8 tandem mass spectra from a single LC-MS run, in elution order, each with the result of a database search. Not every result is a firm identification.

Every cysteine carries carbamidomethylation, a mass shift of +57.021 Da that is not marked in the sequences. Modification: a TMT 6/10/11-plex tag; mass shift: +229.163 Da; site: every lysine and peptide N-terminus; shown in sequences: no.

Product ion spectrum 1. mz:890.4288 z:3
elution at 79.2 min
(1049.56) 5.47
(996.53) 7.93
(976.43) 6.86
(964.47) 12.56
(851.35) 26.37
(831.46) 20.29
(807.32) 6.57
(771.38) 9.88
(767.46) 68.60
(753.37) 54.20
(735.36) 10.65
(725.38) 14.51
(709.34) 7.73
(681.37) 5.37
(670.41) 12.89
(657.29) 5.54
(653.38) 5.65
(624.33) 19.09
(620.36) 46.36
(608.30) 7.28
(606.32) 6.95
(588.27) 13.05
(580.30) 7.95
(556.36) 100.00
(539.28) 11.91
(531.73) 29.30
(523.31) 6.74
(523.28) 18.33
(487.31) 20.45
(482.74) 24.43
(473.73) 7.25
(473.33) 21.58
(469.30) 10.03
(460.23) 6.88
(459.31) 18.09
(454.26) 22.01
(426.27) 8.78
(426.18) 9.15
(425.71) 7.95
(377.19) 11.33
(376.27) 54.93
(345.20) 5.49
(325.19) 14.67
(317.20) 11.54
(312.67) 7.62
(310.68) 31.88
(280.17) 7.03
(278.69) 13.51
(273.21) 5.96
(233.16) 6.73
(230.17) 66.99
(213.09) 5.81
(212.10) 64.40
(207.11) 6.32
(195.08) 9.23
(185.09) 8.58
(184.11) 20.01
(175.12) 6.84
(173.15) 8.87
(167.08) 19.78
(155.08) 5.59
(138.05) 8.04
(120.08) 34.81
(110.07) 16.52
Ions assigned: y1+ 376.27, y2+ 523.31, y3+ 620.36, y3++ 310.68, y5+ 831.46, b1+ 317.20, b2+ 454.26, b5+ 851.35, b5++ 426.18, b7++ 531.73, b8++ 588.27, y2-CH4SO+ 459.31, y3-CH4SO+ 556.36, y3-CH4SO++ 278.69, y4-CH4SO+ 670.41, y5-CH4SO+ 767.46, y7-CH4SO+ 996.53, b3-H3PO4+ 523.28, b4-H3PO4+ 624.33, b4-H3PO4++ 312.67, b5-H3PO4+ 753.37, b5-H3PO4++ 377.19, b6-H3PO4++ 425.71, b7-H3PO4+ 964.47, b7-H3PO4++ 482.74, b8-H3PO4++ 539.28, a2+ 426.27, int(PN-CO) 184.11, int(DP-CO) 185.09, int(PN) 212.10, int(DP) 213.09, int(PNL) 325.19, H immonium 110.07, F immonium 120.08, intact tag 230.17
Suggested sequence: SHS(ph)TEPNLSSFLNDPNPM(ox)K [fairly high]; or SHST(ph)EPNLSSFLNDPNPM(ox)K [very low]
Modifications: phosphorylation on S3 and oxidation on M18 | Share of listed intensity explained: 78% | Protein: LIM and calponin homology domains-containing protein 1 (LIMCH1, Q9UPQ0) | Protein's organism: Homo sapiens

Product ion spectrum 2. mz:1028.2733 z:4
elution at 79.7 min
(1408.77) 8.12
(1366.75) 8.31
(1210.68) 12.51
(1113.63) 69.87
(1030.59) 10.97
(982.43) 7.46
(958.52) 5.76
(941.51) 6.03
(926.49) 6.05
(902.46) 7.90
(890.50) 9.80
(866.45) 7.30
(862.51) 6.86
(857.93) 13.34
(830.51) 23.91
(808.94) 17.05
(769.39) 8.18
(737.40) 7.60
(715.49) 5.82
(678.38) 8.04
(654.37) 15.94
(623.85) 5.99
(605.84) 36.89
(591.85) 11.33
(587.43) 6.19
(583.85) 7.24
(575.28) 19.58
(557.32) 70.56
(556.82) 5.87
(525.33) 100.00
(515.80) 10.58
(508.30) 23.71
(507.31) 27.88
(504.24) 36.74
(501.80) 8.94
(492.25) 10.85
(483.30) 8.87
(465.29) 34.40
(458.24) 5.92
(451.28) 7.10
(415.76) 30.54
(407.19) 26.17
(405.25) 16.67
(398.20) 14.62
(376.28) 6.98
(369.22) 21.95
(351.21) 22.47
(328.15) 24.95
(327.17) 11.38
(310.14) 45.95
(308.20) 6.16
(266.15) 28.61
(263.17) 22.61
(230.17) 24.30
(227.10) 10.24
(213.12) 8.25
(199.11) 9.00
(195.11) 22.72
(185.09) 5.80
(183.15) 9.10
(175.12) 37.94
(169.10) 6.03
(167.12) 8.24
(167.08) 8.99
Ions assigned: y1+ 175.12, y4+ 525.33, y4++ 263.17, y6+ 737.40, y25+++ 902.46, b1+ 587.43, b2+ 715.49, b3+ 830.51, b3++ 415.76, b4++ 451.28, b5+ 1030.59, b5++ 515.80, b11++ 857.93, y4-H2O+ 507.31, y4-NH3+ 508.30, y13-H3PO4+ 1408.77, b6-H3PO4+ 1113.63, b6-H3PO4++ 557.32, b7-H3PO4+ 1210.68, b7-H3PO4++ 605.84, b8-H3PO4++ 654.37, b11-H3PO4++ 808.94, b14-H3PO4++ 941.51, int(PS-H2O) 167.08, int(PP-CO) 167.12, int(PA) 169.10, int(PS) 185.09, int(PP) 195.11, int(PE-CO) 199.11, int(PE) 227.10, int(PPA) 266.15, int(PPL) 308.20, int(PPD) 310.14, int(PET) 328.15, int(PPR) 351.21, int(PPPL) 405.25, int(PPPD) 407.19, int(PPAPE) 492.25, int(PPPPD) 504.24, int(PPDPPA) 575.28, intact tag 230.17
Suggested sequence: KQDAET(ph)PPPPDPPAPETLLAPPPLPST(ph)PDPPRR [low]; or KQDAET(ph)PPPPDPPAPETLLAPPPLPS(ph)TPDPPRR [very low]; or KQDAET(ph)PPPPDPPAPET(ph)LLAPPPLPSTPDPPRR [very low]
Protein: Proline and serine-rich protein 2 (PROSER2, Q86WR7) | Protein's organism: Homo sapiens

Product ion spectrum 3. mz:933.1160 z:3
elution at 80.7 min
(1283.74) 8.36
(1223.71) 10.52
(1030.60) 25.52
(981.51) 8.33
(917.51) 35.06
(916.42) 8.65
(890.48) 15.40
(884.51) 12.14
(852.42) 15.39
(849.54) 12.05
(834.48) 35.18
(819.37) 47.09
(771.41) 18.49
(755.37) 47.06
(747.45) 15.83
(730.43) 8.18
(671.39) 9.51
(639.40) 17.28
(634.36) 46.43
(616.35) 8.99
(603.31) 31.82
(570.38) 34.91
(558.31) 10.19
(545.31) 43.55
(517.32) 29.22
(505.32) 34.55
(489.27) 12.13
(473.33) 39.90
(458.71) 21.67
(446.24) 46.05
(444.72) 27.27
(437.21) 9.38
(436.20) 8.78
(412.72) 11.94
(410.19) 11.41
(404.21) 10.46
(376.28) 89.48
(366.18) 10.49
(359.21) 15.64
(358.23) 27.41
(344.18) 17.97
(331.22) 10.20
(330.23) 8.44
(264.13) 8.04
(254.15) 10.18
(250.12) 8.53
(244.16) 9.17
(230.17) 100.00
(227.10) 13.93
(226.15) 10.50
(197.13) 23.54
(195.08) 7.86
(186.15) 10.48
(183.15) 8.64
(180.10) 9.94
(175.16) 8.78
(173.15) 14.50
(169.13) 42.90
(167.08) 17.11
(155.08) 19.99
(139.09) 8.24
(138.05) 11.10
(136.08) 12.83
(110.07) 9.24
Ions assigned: y1+ 376.28, y2+ 505.32, y3+ 634.36, y4+ 747.45, y5+ 834.48, y6+ 981.51, b1+ 358.23, b2+ 489.27, b3+ 603.31, y3-H2O+ 616.35, y6-CH4SO+ 917.51, y7-CH4SO+ 1030.60, y10-CH4SO+ 1283.74, b5-H3PO4+ 819.37, b6-H3PO4+ 916.42, a1+ 330.23, int(GPV) 254.15, int(PPGN) 366.18, int(PPGNA) 437.21, intact tag 230.17
Suggested sequence: QMNM(ox)S(ph)PPPGNAGPVIM(ox)SIEEK [high]
Modifications: oxidation on M4, phosphorylation on S5 and oxidation on M16 | Share of listed intensity explained: 43%

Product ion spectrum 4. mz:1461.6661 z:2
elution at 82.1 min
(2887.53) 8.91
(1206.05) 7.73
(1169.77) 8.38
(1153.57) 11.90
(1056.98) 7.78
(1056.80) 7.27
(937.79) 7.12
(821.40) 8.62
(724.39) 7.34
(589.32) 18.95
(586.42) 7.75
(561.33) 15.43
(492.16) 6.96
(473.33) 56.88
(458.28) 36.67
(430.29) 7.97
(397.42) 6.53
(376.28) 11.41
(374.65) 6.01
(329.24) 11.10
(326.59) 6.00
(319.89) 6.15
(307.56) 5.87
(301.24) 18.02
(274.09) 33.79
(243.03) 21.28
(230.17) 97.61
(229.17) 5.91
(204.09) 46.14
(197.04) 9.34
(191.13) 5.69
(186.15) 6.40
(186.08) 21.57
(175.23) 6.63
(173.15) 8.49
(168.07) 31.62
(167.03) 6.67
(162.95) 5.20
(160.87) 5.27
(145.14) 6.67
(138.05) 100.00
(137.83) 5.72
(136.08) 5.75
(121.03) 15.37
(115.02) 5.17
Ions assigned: y1+ 376.28, y2+ 473.33, y3+ 586.42, b1+ 329.24, b2+ 458.28, b3+ 589.32, b5-H3PO4+ 821.40, a1+ 301.24, a2+ 430.29, a3+ 561.33, Y immonium 136.08, intact tag 230.17
Suggested sequence: VEMYS(ph)GS(ph)DDDDDFNKLPK [fairly high]
Modifications: phosphorylation on S5 and phosphorylation on S7 | Share of listed intensity explained: 40% | Protein: Eukaryotic translation initiation factor 5B (EIF5B, O60841) | Protein's organism: Homo sapiens

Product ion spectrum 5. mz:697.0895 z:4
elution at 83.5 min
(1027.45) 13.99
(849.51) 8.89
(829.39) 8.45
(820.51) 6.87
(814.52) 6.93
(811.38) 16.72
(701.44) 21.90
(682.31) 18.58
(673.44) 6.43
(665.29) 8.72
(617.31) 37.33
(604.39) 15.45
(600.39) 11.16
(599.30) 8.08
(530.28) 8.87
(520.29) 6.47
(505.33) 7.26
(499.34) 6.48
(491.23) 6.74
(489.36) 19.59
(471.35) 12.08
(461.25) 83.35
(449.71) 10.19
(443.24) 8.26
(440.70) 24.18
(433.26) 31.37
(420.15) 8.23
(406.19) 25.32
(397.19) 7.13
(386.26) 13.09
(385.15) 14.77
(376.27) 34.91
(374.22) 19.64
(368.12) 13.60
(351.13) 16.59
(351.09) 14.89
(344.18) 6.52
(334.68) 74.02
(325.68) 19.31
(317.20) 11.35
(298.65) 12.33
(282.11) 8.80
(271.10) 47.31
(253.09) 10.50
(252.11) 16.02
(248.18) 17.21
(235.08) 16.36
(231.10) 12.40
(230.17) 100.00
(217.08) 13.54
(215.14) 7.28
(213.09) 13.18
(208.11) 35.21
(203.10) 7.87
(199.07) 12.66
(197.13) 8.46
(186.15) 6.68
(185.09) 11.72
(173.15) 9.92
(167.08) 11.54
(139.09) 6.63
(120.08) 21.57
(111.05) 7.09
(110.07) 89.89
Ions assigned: y2+ 271.10, y3+ 385.15, y6+ 682.31, y7+ 829.39, b1+ 317.20, b2+ 374.22, b3+ 461.25, y2-H2O+ 253.09, y3-NH3+ 368.12, y6-NH3+ 665.29, y7-H2O+ 811.38, y7-H2O++ 406.19, b3-H2O+ 443.24, b4-H2O+ 530.28, b5-H3PO4+ 617.31, a3+ 433.26, int(EIT) 344.18, int(ELK) 600.39, int(TELK) 701.44, H immonium 110.07, F immonium 120.08, intact tag 230.17
Suggested sequence: SGSSS(ph)PDSEITELKFPSINHD [medium]; or SGSS(ph)SPDSEITELKFPSINHD [very low]
Protein: CTP synthase 1 (CTPS1, P17812) | Protein's organism: Homo sapiens

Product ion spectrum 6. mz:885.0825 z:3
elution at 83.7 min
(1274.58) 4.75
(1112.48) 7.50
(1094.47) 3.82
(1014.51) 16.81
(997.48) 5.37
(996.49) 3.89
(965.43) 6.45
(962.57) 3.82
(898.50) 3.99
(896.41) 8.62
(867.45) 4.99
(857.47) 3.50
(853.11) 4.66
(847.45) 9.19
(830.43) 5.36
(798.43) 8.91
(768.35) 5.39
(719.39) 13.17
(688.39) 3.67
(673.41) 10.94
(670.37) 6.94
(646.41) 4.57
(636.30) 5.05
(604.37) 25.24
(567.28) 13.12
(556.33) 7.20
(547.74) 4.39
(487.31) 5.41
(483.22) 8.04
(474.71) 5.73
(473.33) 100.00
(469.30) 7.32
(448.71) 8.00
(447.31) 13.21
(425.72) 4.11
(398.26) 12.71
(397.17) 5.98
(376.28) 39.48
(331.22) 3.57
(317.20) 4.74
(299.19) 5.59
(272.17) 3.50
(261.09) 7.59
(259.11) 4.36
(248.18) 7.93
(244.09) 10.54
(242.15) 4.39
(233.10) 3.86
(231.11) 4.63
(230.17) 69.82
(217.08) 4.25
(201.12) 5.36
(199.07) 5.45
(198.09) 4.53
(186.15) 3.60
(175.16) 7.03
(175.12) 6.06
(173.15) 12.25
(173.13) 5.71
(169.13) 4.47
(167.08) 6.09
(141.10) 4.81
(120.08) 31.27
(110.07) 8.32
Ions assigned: y1+ 376.28, y2+ 473.33, y3+ 604.37, y4+ 719.39, y5+ 847.45, b1+ 397.17, b3+ 567.28, b5+ 768.35, b6+ 896.41, b8+ 1112.48, y5-NH3+ 830.43, b2-H3PO4+ 398.26, b3-H3PO4+ 469.30, b4-H3PO4+ 556.33, b4-H2O+ 636.30, b5-H3PO4+ 670.37, b6-H3PO4+ 798.43, b7-H2O+ 965.43, b8-H3PO4+ 1014.51, b8-H2O+ 1094.47, b10-H3PO4+ 1274.58, int(SL-CO) 173.13, int(SE-H2O) 199.07, int(SL) 201.12, int(SE) 217.08, int(EM-CO) 233.10, int(LQ) 242.15, int(QD) 244.09, int(EM) 261.09, F immonium 120.08, intact tag 230.17
Suggested sequence: S(ph)VASNQSEMEFSSLQDMPK [high]
Modifications: phosphorylation on S1 | Share of listed intensity explained: 71% | Protein: Cell cycle and apoptosis regulator protein 2 (CCAR2, Q8N163) | Protein's organism: Homo sapiens

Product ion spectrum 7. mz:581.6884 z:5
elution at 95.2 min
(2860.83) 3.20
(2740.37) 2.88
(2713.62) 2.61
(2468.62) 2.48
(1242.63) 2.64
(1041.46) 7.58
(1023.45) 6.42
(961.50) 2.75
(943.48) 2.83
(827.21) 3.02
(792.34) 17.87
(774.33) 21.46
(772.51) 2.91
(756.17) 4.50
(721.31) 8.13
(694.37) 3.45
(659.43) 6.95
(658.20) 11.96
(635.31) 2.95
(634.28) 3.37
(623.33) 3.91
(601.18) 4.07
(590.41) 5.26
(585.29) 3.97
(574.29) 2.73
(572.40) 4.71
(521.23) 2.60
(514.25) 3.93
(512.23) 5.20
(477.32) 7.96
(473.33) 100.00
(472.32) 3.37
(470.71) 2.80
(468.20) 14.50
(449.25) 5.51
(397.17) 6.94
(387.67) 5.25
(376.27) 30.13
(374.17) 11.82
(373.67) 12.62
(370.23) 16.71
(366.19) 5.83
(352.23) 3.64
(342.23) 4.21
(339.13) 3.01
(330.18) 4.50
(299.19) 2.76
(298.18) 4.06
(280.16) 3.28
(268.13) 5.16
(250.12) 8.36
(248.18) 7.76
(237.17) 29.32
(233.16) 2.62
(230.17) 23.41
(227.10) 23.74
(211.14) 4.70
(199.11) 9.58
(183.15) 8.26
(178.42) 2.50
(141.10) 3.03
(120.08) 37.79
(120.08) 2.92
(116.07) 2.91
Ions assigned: y1+ 376.27, y2+ 473.33, y2++ 237.17, y3+ 572.40, y4+ 659.43, y5+ 772.51, b1+ 397.17, b2+ 468.20, b2-H3PO4+ 370.23, b4-H3PO4+ 634.28, b5-H3PO4+ 721.31, b6-H3PO4+ 792.34, int(PL-CO) 183.15, int(TP) 199.11, int(PL) 211.14, int(PE) 227.10, int(PLS-H2O) 280.16, int(PLS) 298.18, int(PEF) 374.17, int(PLSTD) 514.25, int(PEFLS) 574.29, int(PLSTDA) 585.29, F immonium 120.08, intact tag 230.17
Suggested sequence: S(ph)APS(ph)SAPSTPLSTDAPEFLSVPK [low]; or S(ph)APSS(ph)APSTPLSTDAPEFLSVPK [very low]; or S(ph)APSSAPST(ph)PLSTDAPEFLSVPK [very low]
Protein: Cytoplasmic phosphatidylinositol transfer protein 1 (PITPNC1, Q9UKF7) | Protein's organism: Homo sapiens

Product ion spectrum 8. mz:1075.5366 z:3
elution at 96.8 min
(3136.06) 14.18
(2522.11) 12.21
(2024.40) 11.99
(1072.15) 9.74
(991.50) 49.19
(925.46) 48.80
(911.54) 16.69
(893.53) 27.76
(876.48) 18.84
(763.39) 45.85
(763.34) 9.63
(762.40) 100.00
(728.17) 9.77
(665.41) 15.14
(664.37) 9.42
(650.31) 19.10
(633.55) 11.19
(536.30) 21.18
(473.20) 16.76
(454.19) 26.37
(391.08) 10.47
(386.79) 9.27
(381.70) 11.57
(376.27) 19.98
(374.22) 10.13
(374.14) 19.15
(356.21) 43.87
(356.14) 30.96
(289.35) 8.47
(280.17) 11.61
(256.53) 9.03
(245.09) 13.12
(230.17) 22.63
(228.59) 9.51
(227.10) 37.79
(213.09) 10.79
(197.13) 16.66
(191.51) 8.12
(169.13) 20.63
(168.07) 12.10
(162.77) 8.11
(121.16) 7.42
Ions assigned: y1+ 376.27, y2+ 536.30, y4+ 762.40, y4++ 381.70, y5+ 925.46, b2+ 454.19, b4+ 650.31, b5+ 763.39, b6+ 876.48, b7+ 991.50, b2-H3PO4+ 356.21, b5-H3PO4+ 665.41, b7-H3PO4+ 893.53, int(PV-CO) 169.13, int(PV) 197.13, int(DP) 213.09, int(PE) 227.10, int(PM(ox)) 245.09, int(PEE) 356.14, int(PM(ox)E) 374.14, int(PM(ox)EV) 473.20, intact tag 230.17
Suggested sequence: GS(ph)PVLLDPEELAPVTPM(ox)EVYPECK [fairly high]
Modifications: phosphorylation on S2 and oxidation on M17 | Share of listed intensity explained: 75% | Protein: Histone-lysine N-methyltransferase 2D (KMT2D, O14686) | Protein's organism: Homo sapiens

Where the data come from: Taxonomy: Homo sapiens. Tryptic phosphopeptides enriched by Fe(III)-IMAC, TMT 10-plex labeled, mixed, high pH C18 fractionated; nano LC-MS/MS on Q Exactive, MS2-based TMT quantitation. The sample: material: biliary tract cancer cells; strain: KKU-100; time: 15 min; extract: Fe(III)-IMAC phosphopeptide enrichment. Digested with trypsin. Which instrument? Q Exactive.